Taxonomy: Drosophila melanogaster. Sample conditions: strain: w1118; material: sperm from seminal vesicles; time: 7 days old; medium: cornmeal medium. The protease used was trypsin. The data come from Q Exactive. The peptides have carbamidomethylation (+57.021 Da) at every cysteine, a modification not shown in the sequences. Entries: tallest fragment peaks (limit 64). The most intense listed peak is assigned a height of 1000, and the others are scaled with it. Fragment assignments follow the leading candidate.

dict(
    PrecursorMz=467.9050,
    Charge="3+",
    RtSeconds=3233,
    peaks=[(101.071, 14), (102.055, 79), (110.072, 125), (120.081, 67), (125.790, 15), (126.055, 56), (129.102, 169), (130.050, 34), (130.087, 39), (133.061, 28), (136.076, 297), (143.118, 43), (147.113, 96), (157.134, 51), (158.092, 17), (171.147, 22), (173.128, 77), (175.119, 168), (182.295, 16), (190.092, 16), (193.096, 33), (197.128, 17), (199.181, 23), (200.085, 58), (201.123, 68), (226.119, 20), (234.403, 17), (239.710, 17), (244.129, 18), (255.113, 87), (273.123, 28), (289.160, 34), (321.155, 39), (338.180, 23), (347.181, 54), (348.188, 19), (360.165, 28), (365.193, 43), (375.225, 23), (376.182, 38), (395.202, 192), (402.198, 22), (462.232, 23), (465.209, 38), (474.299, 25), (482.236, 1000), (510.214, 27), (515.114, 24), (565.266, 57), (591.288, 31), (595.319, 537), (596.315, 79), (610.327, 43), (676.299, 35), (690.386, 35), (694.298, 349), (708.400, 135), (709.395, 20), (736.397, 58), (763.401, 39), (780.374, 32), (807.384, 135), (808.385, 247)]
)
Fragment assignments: 175.12 (y1); 338.18 (y2); 395.20 (y3); 482.24 (y4); 595.32 (y5); 708.40 (y6); 244.13 (b2); 402.20 (b4); 565.27 (b5); 694.30 (b6); 807.38 (b7); 158.09 (y1-NH3); 321.16 (y2-NH3); 465.21 (y4-NH3); 289.16 (y5-H2O^2); 690.39 (y6-H2O); 226.12 (b2-H2O); 676.30 (b6-H2O); 462.23 (p-NH3^3); 173.13 (internal IS-CO); 201.12 (internal IS); 102.06 (imm E); 136.08 (imm Y)
Ranking:
1) KN[+0.9840]GTYEIISGYR	very strong, 98%
Precursor error: -0.3 ppm; From protein: Glutamate dehydrogenase (bb8, Q9VCN3); Protein positions: 104-115; Precursor neutral mass: 1400.693 Da